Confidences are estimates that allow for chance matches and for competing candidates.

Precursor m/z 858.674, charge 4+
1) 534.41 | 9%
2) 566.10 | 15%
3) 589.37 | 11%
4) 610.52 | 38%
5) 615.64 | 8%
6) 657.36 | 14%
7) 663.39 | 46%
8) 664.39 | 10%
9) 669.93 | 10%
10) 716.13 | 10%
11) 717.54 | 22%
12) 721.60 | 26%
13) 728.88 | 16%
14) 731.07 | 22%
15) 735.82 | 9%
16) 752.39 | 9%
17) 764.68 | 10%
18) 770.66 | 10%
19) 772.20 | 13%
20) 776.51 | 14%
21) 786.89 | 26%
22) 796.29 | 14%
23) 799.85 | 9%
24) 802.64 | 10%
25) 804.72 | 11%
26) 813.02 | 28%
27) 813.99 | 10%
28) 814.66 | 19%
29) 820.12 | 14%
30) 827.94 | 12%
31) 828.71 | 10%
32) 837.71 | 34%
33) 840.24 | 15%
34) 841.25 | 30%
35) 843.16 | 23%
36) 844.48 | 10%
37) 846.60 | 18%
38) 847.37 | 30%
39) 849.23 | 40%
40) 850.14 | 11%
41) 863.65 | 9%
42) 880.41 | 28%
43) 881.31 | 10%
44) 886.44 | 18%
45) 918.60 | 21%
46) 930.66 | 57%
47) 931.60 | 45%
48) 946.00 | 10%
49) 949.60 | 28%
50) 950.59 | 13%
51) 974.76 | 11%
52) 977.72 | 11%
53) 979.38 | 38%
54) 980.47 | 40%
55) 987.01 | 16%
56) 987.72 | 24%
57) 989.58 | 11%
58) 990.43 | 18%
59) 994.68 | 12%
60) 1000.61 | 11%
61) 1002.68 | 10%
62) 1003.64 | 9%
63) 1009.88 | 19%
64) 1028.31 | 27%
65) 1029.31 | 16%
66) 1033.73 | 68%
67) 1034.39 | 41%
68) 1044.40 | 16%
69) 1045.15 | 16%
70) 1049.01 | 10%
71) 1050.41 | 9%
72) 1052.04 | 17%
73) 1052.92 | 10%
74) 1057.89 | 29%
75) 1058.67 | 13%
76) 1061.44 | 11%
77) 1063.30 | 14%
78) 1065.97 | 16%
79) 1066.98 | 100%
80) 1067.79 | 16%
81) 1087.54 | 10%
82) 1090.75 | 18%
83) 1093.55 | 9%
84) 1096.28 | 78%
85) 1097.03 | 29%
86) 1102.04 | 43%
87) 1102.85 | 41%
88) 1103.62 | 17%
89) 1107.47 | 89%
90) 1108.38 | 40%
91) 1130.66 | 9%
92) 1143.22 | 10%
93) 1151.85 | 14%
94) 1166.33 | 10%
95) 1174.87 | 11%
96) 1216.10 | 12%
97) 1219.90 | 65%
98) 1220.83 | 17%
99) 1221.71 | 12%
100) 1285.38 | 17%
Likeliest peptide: YAVC[+57.0215]GRPVVQVTELWMSHVPQMSLEQC[+57.0215]VK 99%
PTMs: carbamidomethylation on C4 and carbamidomethylation on C27 | Molecular formula: C150H239N41O43S4 | Calculated mass: 3430.6658 Da | Intensity explained: 31% | Bond coverage: 13 of 28 | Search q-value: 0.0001 | Source protein: Uncharacterized protein (Tb09.160.3220, Q38F80) | Measured neutral mass: 3430.667 Da
Marked peaks: y27+++ at 1066.98; b19++ at 1107.47; y26+++ at 1033.73; b21++ at 1219.90; y15++ at 930.66; y5 at 663.39; y18++ at 1102.04; y10++ at 610.52; y14++ at 837.71; b14++ at 786.89; b22++ at 1285.38; y16++ at 987.01; y19++ at 1151.85; y6 at 776.51; y5 isotope at 664.39; b10 at 1130.66; y4 at 534.41

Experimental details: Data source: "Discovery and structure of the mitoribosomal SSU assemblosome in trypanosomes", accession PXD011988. The sample was sourced from Trypanosoma brucei brucei TREU927. Sample details: strain: TREU927; material: affinity-purified mitoribosomal small subunit assembly intermediate. The proteins had been digested by trypsin. The experiment used LTQ Orbitrap Elite as its mass spectrometer. Low-resolution MS/MS; allow 0.5 m/z on fragment masses.